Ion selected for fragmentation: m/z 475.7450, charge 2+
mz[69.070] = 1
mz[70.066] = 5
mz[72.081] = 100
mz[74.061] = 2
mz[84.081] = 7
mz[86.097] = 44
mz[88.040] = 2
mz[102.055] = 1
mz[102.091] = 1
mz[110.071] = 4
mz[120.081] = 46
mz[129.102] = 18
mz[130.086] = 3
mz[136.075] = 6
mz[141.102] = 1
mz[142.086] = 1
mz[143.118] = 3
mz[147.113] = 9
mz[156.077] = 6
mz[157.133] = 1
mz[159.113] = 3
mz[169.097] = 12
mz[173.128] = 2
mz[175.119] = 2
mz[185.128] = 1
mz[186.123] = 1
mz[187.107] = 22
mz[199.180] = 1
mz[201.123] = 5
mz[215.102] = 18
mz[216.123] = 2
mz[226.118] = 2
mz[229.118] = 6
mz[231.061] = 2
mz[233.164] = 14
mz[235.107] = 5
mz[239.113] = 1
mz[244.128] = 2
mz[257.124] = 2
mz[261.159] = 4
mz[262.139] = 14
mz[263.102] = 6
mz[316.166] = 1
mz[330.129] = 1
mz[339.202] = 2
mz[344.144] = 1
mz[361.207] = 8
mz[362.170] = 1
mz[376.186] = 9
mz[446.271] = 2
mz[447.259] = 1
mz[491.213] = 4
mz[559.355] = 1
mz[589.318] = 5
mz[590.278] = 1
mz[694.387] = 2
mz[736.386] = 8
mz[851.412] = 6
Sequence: VDFIDVDK
Assignment confidence: near certain
Matched intensity: 83%; Cleavages seen: 6 of 7; From protein: cysteine desulfurase (Cthe_1064, A3DEB7); Residues: 118-125; Organism: Acetivibrio thermocellus; Precursor neutral mass: 949.475 Da; Stretches of unproven order: I4-D5
Fragment ions:
  72.081 imm. V
  84.081 imm. K-NH3
  86.097 imm. L/I
  88.040 imm. D
  120.081 imm. F
  129.102 y1-H2O
  130.086 y1-NH3
  147.113 y1
  187.107 a2
  201.123 ID-CO internal
  215.102 b2
  229.118 ID internal
  233.164 FI-CO internal
  235.107 DF-CO internal
  244.128 y2-H2O
  261.159 FI internal
  262.139 y2
  263.102 DF internal
  330.129 DVD internal
  361.207 y3
  362.170 b3
  376.186 DFI internal
  491.213 DFID internal
  589.318 y5
  590.278 b5
  736.386 y6
  851.412 y7

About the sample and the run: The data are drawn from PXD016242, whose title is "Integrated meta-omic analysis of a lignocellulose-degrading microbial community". Recorded for this sample: organism: SEM1b microbial consortium (Ruminiclostridium thermocellum, Coprothermobacter proteolyticus, Methanothermobacter thermautotrophicus and others); material: cells from culture; medium: spruce cellulose medium; time: 18 h. Digestion: trypsin. Fragmentation by HCD; spectra measured on Q Exactive.